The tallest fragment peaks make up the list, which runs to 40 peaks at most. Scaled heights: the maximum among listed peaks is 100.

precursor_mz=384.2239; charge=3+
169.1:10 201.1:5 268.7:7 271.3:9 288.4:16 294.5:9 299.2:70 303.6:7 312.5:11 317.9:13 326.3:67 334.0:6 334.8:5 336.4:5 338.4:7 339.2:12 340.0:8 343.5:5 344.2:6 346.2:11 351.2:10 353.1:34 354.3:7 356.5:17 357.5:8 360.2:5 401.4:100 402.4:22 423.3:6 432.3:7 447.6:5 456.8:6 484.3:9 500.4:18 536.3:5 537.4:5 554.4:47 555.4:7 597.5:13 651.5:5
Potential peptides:
1. PSPASNPVIIR | 99%
Mods: none
Error: -0.6 ppm
Bond coverage: 7 of 10
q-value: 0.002
Protein: Zona pellucida sperm-binding protein 3 (ZP3, P79762)
Organism: Gallus gallus
Neutral mass: 1149.650 Da
Order not fixed by the main ion series: P1-S2, P3-A4, I10-R11
Identified fragments: 288.4 y2; 401.4 y3; 500.4 y4; 597.5 y5; 299.2 y5^2; 356.5 y6^2; 484.3 y9^2; 353.1 b4; 554.4 b6; 651.5 b7; 326.3 b7^2; 432.3 b9^2; 271.3 y2-NH3; 536.3 b6-H2O; 268.7 b6-H2O^2; 354.3 b4 iso1; 402.4 y3 iso1; 555.4 b6 iso1

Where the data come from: The sample was prepared from Gallus gallus. The study asks how the proteome of the hen egg vitelline membrane changes during 28 days of egg storage at 4 °C and at 20 °C. Membranes from freshly laid eggs and from stored eggs were pooled (six pools of four eggs per condition) and analysed by label-free GeLC-MS/MS in technical triplicate. Sample details: strain: Lohmann Tradition laying hens; material: egg vitelline membrane; time: 28 days storage; treatment: storage at 4 °C. The protease here was trypsin. The data come from LTQ Orbitrap Velos. Fragments were measured at unit resolution, so match them within 0.5 m/z.